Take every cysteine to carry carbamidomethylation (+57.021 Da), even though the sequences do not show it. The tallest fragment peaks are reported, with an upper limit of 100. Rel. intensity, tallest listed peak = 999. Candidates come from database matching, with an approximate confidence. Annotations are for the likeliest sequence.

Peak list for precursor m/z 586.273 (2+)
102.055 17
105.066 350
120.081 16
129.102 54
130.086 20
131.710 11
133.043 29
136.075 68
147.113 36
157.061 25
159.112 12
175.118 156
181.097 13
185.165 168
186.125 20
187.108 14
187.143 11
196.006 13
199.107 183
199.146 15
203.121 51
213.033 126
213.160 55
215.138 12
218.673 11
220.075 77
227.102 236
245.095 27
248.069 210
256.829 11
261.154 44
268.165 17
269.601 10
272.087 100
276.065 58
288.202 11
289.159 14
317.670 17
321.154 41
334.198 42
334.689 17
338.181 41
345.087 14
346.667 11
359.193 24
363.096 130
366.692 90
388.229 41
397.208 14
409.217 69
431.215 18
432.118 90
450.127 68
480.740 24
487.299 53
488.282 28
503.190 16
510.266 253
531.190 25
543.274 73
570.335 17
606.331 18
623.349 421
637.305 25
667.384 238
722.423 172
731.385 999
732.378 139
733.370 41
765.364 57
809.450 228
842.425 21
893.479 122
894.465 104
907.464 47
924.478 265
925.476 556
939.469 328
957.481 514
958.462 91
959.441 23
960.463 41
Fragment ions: 623.349 -> y5, 924.478 -> y8, 510.266 -> y4, 809.450 -> y7, 248.069 -> b2, 722.423 -> y6, 175.118 -> y1, 363.096 -> b3, 432.118 -> b4-H2O, 220.075 -> a2, 409.217 -> y3, 136.075 -> Y immonium, 450.127 -> b4, 321.154 -> y2-NH3, 338.181 -> y2, 133.043 -> C(cam) immonium, 531.190 -> b5-H2O, 345.087 -> b3-H2O
Possible identities:
1. SCDSVITAYR (prob. 0.99)
Modifications: only the fixed ones
Molecular formula: C48H78N14O18S
Bond coverage: 8 of 9
Source protein: Pyruvate dehydrogenase E1 component subunit alpha (Pdha2, Q9W4H4)
Residues: 112-121
Taxon: Drosophila melanogaster

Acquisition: In terms of species, the sample is from Drosophila melanogaster. Recorded for this sample: strain: w1118; material: sperm from seminal vesicles; time: 7 days old; medium: cornmeal medium. For digestion, trypsin was used. These spectra were measured on Q Exactive.